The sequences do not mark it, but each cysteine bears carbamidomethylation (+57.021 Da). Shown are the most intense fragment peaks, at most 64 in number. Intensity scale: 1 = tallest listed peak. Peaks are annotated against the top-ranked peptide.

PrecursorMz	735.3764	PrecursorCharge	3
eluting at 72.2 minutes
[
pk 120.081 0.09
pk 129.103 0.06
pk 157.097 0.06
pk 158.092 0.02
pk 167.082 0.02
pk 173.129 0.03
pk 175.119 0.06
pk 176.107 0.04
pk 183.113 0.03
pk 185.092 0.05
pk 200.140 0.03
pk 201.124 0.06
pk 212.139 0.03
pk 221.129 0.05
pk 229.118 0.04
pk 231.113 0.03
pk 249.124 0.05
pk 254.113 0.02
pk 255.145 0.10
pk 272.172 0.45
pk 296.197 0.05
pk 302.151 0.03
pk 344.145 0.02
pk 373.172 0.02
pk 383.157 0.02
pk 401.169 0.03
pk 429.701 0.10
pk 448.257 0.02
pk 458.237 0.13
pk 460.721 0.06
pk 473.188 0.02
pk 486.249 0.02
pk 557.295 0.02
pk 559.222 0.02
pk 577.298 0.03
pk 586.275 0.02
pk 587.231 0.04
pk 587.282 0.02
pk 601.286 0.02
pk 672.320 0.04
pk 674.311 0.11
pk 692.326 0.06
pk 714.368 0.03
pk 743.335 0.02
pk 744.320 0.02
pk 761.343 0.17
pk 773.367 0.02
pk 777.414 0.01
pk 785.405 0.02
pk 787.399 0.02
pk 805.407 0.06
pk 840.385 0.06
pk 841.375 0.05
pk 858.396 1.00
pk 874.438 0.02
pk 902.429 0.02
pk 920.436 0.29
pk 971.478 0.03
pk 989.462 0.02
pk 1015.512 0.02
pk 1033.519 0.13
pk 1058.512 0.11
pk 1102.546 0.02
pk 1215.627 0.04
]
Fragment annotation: Imm-F 120.08; int PS-CO 157.10; y1-NH3 158.09; int PS-H2O 167.08; int LS-CO 173.13; y1 175.12; int LS-H2O 183.11; int PS 185.09; int AK 200.14; int LS 201.12; a2 221.13; int DI 229.12; b2-H2O 231.11; b2 249.12; y2-NH3 255.15; y2 272.17; b3-H2O 302.15; int DID 344.15; int KED 373.17; int PSSE 401.17; y8(2+) 429.70; b4 448.26; y4 458.24; b8(2+) 460.72; int EDID 473.19; b5 577.30; int PSSEGE 587.23; y5 587.28; y6 674.31; b6 692.33; y7-H2O 743.34; y7-NH3 744.32; y7 761.34; a7 777.41; b7-H2O 787.40; b7 805.41; y8-H2O 840.39; y8-NH3 841.38; y8 858.40; b8-H2O 902.43; b8 920.44; y9 971.48; b19(2+) 1015.51; b9 1033.52; y10 1058.51; b11-H2O 1215.63
Possible identities:
* FTAKEDIDLLSIPSSEGEPR: secure, 99%
Mods: none
Elemental formula: C96H154N24O35
Theoretical neutral mass: 2203.1008 Da
Matched intensity: 89%
Bonds covered: 16 of 19
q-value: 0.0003
Residues the ladder does not order: F1-T2, A3-K4, G17-E18

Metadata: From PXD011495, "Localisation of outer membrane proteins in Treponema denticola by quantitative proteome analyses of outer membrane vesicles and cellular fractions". The sample material stems from Treponema denticola ATCC 35405. Sample conditions: strain: ATCC 35405. Protein digestion was performed with trypsin. The instrument was Q Exactive, and the fragmentation method was HCD.